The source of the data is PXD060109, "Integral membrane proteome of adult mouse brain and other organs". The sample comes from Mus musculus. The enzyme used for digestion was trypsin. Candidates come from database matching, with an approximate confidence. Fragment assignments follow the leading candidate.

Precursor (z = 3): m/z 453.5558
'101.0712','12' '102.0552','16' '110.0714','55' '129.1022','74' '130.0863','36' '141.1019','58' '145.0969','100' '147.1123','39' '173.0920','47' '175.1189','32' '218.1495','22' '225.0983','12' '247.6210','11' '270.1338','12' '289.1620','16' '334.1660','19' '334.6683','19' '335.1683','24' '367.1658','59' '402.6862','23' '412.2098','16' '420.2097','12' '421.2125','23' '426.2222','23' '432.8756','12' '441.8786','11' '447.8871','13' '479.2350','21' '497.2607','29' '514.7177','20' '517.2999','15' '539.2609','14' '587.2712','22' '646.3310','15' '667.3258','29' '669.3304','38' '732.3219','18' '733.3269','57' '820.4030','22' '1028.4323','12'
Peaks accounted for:
- E immonium, 102.0552
- H immonium, 110.0714
- y1-H2O, 129.1022
- y1-NH3, 130.0863
- y1, 147.1123
- y2, 218.1495
- b4++, 270.1338
- prec-NH3+++, 447.8871
- y9++, 479.2350
- b9++, 514.7177
- y5, 517.2999
- b4, 539.2609
- y11++, 587.2712
- y6, 646.3310
- y8, 820.4030
- b9, 1028.4323
Candidate peptides:
1) K[Carbamidomethyl]SEHSSEGELAK (confidence 45%)
2) [Carbamidomethyl]-KSEHSSEGELAK (confidence 40%)
The peaks do not settle the modification site.
Taxon: Mus musculus
Precursor neutral mass: 1357.646 Da